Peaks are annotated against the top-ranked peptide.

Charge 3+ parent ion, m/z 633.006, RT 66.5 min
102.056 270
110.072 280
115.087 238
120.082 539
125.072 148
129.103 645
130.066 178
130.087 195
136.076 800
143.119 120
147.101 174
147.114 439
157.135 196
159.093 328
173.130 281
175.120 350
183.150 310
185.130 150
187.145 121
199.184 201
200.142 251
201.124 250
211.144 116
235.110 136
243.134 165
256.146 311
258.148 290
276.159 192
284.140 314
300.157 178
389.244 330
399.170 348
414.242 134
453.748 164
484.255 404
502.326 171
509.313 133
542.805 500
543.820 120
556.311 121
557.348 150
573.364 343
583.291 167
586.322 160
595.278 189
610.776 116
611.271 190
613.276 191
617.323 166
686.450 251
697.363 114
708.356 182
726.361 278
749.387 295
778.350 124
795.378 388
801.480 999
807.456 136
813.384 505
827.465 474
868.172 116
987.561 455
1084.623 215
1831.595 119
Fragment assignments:
147.11 y1
276.16 y2
389.24 y3
502.33 y4
573.36 y5
686.45 y6
801.48 y7
987.56 y8
1084.62 y9
542.81 y9²⁺
586.32 y10²⁺
613.28 b5
726.36 b6
813.38 b7
129.10 y1-H2O
130.09 y1-NH3
258.15 y2-H2O
130.07 y2-NH3²⁺
708.36 b6-H2O
749.39 b7-CH4SO
795.38 b7-H2O
157.14 int(LA-CO)
173.13 int(SL-CO)
185.13 int(LA)
201.12 int(SL)
243.13 int(LE)
256.15 int(PW-CO)
284.14 int(PW)
300.16 int(DLA)
399.17 int(PWD)
583.29 int(PWDLA)
102.06 imm E
136.08 imm Y
159.09 imm W
Potential peptides:
  KYM[Oxidation]SSLSPWDLAILEK, probability 0.90
Theoretical neutral mass: 1895.9703 Da; Intensity explained: 65%; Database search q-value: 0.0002; Protein match: Protein ATP12, mitochondrial (ATP12, P22135); Protein positions: 232-247; Protein's organism: Saccharomyces cerevisiae; Order taken from the database: K1-S5

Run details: Organism(s): Saccharomyces cerevisiae. Experimental condition: material: mitochondria; genotype: fmp40 deletion; method: Orbitrap Exploris 480, DDA positive mode. Proteins were proteolysed with trypsin. For these spectra the fragmentation method was HCD.